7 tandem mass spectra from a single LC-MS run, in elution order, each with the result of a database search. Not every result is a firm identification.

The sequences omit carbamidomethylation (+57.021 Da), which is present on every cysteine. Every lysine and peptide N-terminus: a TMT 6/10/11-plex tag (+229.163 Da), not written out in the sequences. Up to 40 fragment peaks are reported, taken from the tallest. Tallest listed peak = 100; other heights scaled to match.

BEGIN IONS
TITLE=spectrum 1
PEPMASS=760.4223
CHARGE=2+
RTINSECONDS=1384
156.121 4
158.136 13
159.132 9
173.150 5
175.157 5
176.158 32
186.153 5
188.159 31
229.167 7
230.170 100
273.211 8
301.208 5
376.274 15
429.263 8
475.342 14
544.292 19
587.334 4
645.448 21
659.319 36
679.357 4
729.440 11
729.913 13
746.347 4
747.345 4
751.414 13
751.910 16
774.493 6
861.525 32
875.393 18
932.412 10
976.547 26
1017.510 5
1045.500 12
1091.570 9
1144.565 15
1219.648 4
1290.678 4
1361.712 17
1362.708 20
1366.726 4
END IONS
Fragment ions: y1+ (376.274); y2+ (475.342); y4+ (645.448); y5+ (774.493); y6+ (861.525); y7+ (976.547); y8+ (1091.570); y9+ (1219.648); b1+ (301.208); b2+ (429.263); b3+ (544.292); b4+ (659.319); b5+ (746.347); b6+ (875.393); b7+ (932.412); b8+ (1045.500); b9+ (1144.565); a1+ (273.211); precursor-H2O++ (751.414); precursor-NH3++ (751.910); tag ion (230.170)
Ranking:
#1 AQDDSEGLVK [near certain]
Explained intensity: 66%
Bonds covered: 9 of 9
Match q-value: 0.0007
Order not shown by the fragments: none

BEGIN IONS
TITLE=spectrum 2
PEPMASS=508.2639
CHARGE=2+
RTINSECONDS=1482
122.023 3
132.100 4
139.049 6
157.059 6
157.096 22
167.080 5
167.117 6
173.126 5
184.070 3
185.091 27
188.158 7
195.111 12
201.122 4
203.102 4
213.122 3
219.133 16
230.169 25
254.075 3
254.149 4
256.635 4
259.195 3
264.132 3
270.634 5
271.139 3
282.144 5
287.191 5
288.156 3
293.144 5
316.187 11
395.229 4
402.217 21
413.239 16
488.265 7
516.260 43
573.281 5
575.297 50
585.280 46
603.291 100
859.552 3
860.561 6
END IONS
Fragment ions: y1+ (132.100); y2+ (219.133); y3+ (316.187); y4+ (413.239); b1+ (287.191); b2+ (402.217); b3+ (516.260); b4+ (603.291); y2-H2O+ (201.122); y4-H2O+ (395.229); b4-H2O+ (585.280); a1+ (259.195); a3+ (488.265); a4+ (575.297); internal-SP-CO (157.096); internal-SP-H2O (167.080); internal-PP-CO (167.117); internal-SP (185.091); internal-PP (195.111); internal-SPP-H2O (264.132); internal-SPP (282.144); tag ion (230.169)
Ranking:
#1 GDNSPPSL [near certain]
Explained intensity: 85%
Bonds covered: 7 of 7
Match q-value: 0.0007
Order not shown by the fragments: none

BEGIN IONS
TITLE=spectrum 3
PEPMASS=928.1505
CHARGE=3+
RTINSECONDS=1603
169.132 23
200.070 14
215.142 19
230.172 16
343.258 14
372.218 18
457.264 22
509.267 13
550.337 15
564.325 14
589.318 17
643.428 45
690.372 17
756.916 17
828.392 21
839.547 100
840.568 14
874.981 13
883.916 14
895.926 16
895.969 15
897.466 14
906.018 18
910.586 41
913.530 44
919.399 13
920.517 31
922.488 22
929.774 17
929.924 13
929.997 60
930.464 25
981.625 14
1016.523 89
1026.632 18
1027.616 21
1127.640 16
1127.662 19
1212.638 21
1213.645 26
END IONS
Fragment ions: y3+ (550.337); y15++ (828.392); b7+ (913.530); b8+ (1026.632); b9+ (1127.662); precursor-NH3+++ (922.488); tag ion (230.172)
Ranking:
#1 QASQVAVLTPSNSSEASSSTASSK [toss-up]

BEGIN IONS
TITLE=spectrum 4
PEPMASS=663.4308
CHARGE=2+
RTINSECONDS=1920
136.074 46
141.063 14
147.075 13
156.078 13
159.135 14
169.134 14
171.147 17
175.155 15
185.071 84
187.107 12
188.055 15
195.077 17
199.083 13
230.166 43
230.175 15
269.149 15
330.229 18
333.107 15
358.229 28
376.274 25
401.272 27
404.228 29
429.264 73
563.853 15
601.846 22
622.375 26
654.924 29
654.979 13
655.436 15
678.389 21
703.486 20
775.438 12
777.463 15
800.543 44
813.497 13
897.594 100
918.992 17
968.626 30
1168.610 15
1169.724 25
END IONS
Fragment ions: y1+ (376.274); y4+ (703.486); y5+ (800.543); y6+ (897.594); y7+ (968.626); b1+ (358.229); b2+ (429.264); a1+ (330.229); a2+ (401.272)
Ranking:
#1 QAPPTLLK [near certain]
Explained intensity: 36%
Bonds covered: 5 of 7
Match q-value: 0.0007
Order not shown by the fragments: T5-L7

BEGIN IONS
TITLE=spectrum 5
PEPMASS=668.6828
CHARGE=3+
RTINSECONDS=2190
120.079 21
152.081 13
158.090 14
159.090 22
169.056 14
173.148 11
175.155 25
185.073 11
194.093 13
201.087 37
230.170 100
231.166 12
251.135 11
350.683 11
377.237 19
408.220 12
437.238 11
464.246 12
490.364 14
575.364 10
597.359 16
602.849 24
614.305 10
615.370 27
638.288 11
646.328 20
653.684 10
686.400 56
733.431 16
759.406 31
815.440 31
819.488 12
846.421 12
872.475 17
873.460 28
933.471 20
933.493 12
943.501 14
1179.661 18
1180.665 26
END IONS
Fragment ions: y5+ (646.328); y6+ (759.406); y8+ (933.471); b5+ (615.370); b6+ (686.400); b7+ (815.440); b8+ (872.475); b9+ (943.501); y1-NH3+ (158.090); b5-H2O+ (597.359); immonium W (159.090); tag ion (230.170)
Ranking:
#1 AIGSGAEGAQSSLVEGWR [very likely]
Explained intensity: 46%
Bonds covered: 8 of 17
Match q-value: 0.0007
Order not shown by the fragments: A1-G5, V14-R18

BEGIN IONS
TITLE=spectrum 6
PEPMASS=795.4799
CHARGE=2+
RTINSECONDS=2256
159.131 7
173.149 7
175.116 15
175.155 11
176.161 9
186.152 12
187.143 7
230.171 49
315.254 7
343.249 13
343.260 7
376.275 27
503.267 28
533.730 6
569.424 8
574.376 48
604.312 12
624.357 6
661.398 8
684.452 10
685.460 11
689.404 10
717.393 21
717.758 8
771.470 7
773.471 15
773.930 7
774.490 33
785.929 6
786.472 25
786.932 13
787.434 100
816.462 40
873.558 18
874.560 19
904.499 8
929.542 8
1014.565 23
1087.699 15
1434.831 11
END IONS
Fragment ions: y1+ (376.275); y4+ (661.398); y5+ (774.490); y6+ (873.558); y8+ (1087.699); b3+ (503.267); b4+ (604.312); b5+ (717.393); b6+ (816.462); b7+ (929.542); a5+ (689.404); precursor-H2O++ (786.472); tag ion (230.171); y6+ M+1 (874.560)
Ranking:
#1 GTDTIVLGVEK [near certain]
Explained intensity: 45%
Bonds covered: 6 of 10
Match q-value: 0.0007
Order not shown by the fragments: G1-D3, G8-E10

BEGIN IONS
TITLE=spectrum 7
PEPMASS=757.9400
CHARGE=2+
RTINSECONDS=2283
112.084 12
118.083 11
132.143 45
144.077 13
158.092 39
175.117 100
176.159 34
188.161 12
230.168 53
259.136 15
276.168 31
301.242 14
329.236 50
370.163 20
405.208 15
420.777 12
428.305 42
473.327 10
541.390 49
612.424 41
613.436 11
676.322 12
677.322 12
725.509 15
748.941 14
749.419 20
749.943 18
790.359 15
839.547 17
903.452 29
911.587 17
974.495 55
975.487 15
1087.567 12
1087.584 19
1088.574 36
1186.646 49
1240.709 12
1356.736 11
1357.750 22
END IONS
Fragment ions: y1+ (175.117); y2+ (276.168); y3+ (405.208); y6+ (676.322); y7+ (790.359); y8+ (903.452); y9+ (974.495); y10+ (1087.567); y11+ (1186.646); b1+ (329.236); b2+ (428.305); b3+ (541.390); b4+ (612.424); b5+ (725.509); b6+ (839.547); y1-NH3+ (158.092); y2-NH3+ (259.136); a1+ (301.242); precursor-H2O++ (748.941); precursor-NH3++ (749.419); tag ion (230.168)
Ranking:
#1 VVIALNAAEETR [near certain]
Explained intensity: 67%
Bonds covered: 9 of 11
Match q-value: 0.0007
Order not shown by the fragments: A7-E9

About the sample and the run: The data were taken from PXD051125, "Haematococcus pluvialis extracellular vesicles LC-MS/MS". The study profiles the proteins of extracellular vesicles isolated from the culture medium of the microalga Haematococcus pluvialis at three growth stages (green vegetative motile, green nonmotile, red nonmotile cyst), grown under high light and sodium acetate stress. Two biological replicates per stage were TMT-labelled, pooled, and fractionated by HPLC before LC-MS/MS. EVs isolated from culture medium; proteins extracted with an exosome protein kit, reduced with DTT, alkylated with iodoacetamide, trypsin digested, C18 desalted, TMT labelled, HPLC fractionated, LC-MS/MS, MaxQuant. Digestion enzyme: trypsin.